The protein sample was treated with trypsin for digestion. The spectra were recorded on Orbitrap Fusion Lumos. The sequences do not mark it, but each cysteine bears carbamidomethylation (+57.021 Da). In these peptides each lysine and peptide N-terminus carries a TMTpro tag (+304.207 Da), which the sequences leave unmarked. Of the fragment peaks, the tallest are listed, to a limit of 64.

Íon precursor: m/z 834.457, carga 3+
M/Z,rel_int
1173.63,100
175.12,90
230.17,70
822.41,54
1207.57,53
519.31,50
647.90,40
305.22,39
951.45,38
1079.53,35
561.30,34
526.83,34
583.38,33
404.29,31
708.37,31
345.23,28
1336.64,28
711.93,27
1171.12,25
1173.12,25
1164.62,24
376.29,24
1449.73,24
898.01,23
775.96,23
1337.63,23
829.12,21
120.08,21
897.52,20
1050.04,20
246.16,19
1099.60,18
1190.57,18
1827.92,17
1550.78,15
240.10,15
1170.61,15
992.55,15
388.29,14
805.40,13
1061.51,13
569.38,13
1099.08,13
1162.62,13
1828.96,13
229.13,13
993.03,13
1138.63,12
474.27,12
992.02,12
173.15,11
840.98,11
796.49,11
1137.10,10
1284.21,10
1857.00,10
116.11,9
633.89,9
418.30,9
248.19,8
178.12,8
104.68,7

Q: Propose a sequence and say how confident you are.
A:
  VDKTLEQQENFSEVAR, 99%

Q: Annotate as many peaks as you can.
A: y1 +R at 175.12, y2 +A at 246.16, y3 +V at 345.23, y4 +E at 474.27, y5 +S at 561.30, y6 +F at 708.37, y7 +N at 822.41, y8 +E at 951.45, y9 +Q at 1079.53, y10 +Q at 1207.57, y14 2+ at 992.02, b1 +V at 404.29, b2 +D at 519.31, b4 2+ +KT at 526.83, b5 2+ +L at 583.38, b6 2+ +E at 647.90, b7 2+ +Q at 711.93, b8 2+ +Q at 775.96, y2-NH3 at 229.13, y7-NH3 at 805.40, y9-H2O at 1061.51, a1 at 376.29, F immonium at 120.08, intact tag at 305.22